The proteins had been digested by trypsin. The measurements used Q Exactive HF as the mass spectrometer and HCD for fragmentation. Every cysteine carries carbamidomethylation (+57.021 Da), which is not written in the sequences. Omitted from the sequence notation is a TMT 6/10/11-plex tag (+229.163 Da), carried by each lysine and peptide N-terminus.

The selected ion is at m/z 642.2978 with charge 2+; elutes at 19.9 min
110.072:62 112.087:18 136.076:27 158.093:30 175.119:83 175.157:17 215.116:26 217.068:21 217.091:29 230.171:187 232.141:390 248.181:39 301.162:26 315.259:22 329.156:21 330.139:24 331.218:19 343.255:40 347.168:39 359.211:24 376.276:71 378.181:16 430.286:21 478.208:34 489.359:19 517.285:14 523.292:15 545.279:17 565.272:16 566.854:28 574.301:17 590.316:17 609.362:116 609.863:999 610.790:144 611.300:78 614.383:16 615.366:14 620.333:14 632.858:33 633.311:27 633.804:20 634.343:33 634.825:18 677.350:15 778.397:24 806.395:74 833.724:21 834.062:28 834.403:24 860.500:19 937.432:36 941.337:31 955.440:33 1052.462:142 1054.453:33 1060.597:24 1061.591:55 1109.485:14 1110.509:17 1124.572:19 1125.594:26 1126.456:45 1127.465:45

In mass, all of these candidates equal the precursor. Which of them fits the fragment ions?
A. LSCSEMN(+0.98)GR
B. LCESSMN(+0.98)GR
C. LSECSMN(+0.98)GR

Choice A (LSCSEMN(+0.98)GR). How many b and y ions does each candidate match? 13 for A, 10 for B and 11 for C.

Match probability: 0.90
Peaks accounted for: 175.119 -> y1 +R | 232.141 -> y2 +G | 347.168 -> y3 +N(+0.98) | 478.208 -> y4 +M | 941.337 -> y8 | 343.255 -> b1 +L | 430.286 -> b2 +S | 590.316 -> b3 +C | 677.350 -> b4 +S | 806.395 -> b5 +E | 937.432 -> b6 +M | 1052.462 -> b7 +N(+0.98) | 1109.485 -> b8 +G | 158.093 -> y1-NH3 | 215.116 -> y2-NH3 | 329.156 -> y3-H2O | 330.139 -> y3-NH3 | 315.259 -> a1 | 778.397 -> a5 | 112.087 -> Imm-R-NH3 | 230.171 -> intact tag